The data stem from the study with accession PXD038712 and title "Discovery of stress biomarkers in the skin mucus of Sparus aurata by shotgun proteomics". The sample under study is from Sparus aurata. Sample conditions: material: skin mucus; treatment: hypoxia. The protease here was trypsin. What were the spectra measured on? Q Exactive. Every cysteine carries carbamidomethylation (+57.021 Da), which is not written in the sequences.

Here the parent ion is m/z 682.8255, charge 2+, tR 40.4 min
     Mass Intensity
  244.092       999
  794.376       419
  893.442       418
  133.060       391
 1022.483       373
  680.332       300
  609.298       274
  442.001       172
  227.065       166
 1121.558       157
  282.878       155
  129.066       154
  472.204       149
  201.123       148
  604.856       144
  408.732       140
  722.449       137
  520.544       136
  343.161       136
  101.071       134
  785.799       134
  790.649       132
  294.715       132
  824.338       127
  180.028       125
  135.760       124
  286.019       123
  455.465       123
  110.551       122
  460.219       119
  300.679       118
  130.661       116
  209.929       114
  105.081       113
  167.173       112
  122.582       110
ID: DQVEVNAPYSSR
Assignment confidence: high
Alternative assignments: nothing close
PTMs: none; Theoretical neutral mass: 1363.6368 Da; Precursor error: -0.3 ppm; Share of listed intensity explained: 50%; Bonds covered: 6 of 11; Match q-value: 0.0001; Protein match: FinTRIM family, member 83 (ftr83, A0A671U860); Location: 531-542; Species: Sparus aurata; Residues the ladder does not order: D1-Q2, P8-R12
Peak labels: 101.07 -> immonium Q, 227.07 -> b2-17, 244.09 -> b2, 343.16 -> b3, 472.20 -> b4, 609.30 -> y5, 680.33 -> y6, 794.38 -> y7, 893.44 -> y8, 1022.48 -> y9, 1121.56 -> y10